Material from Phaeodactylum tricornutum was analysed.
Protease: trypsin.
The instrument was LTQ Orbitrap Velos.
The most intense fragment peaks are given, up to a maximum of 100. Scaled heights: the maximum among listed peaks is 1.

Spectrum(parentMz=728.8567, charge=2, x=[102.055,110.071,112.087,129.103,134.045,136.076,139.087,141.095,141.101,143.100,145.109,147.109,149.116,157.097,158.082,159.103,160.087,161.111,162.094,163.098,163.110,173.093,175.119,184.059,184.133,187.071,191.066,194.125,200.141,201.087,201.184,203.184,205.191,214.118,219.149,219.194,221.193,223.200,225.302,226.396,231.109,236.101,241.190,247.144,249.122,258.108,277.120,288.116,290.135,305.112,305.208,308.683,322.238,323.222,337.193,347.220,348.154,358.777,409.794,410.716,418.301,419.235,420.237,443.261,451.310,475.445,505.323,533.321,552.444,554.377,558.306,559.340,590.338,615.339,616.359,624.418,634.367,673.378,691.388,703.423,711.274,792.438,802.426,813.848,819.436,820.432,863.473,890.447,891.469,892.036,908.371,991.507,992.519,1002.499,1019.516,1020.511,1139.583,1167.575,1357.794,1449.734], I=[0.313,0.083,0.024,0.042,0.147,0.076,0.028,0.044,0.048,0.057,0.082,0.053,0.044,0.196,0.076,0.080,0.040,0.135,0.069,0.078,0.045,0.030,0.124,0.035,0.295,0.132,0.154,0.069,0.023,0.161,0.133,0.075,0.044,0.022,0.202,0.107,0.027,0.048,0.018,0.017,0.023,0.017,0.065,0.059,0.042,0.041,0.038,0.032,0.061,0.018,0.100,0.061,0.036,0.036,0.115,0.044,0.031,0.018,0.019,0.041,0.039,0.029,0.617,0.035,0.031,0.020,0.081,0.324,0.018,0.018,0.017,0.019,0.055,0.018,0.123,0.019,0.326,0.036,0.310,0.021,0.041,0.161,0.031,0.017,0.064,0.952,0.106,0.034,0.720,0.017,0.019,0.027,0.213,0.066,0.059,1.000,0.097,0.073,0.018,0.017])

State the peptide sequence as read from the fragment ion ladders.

The neutral mass of the precursor (m/z 728.8567, 2+) is 1455.699 Da.

y series from the C-terminal end, starting value H2O + H+ (19.018):
y1 134.045: +115.027 = D
y2 191.066: +57.021 = G
y3 290.135: +99.069 = V
From the last y ion up to MH+: 1166.57 = a gap (residues unknown)

The b series is read from the N-terminus and starts from a proton (1.007):
b1 420.237: +419.230 = D with the terminal +304.21
b2 533.321: +113.084 = L/I
b3 634.367: +101.046 = T
b4 691.388: +57.021 = G
b5 820.432: +129.044 = E
b6 891.469: +71.037 = A
b7 1020.511: +129.042 = E
b8 1167.575: +147.064 = F
End of the b ladder to MH+ - H2O: 271.12 = possibly D + R (order not shown)

Match = (+304.21)-DLTGEAEFVGD, mass (calc.) = 1455.704 Da. Note that the steps do not separate L from I.

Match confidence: almost certain, 99%
Annotated peaks: 102.06 is E immonium, 129.10 is int VG-CO, 134.05 is y1, 157.10 is int VG, 173.09 is int EA-CO, 187.07 is int GE, 191.07 is y2, 201.09 is int EA, 219.15 is int FV-CO, 247.14 is int FV, 258.11 is int GEA, 288.12 is int TGE, 290.14 is y3, 348.15 is int AEF, 420.24 is b1, 505.32 is a2, 533.32 is b2, 616.36 is b3-H2O, 634.37 is b3, 673.38 is b4-H2O, 691.39 is b4, 792.44 is a5, 802.43 is b5-H2O, 820.43 is b5, 863.47 is a6, 891.47 is b6, 992.52 is a7, 1002.50 is b7-H2O, 1020.51 is b7, 1139.58 is a8, 1167.58 is b8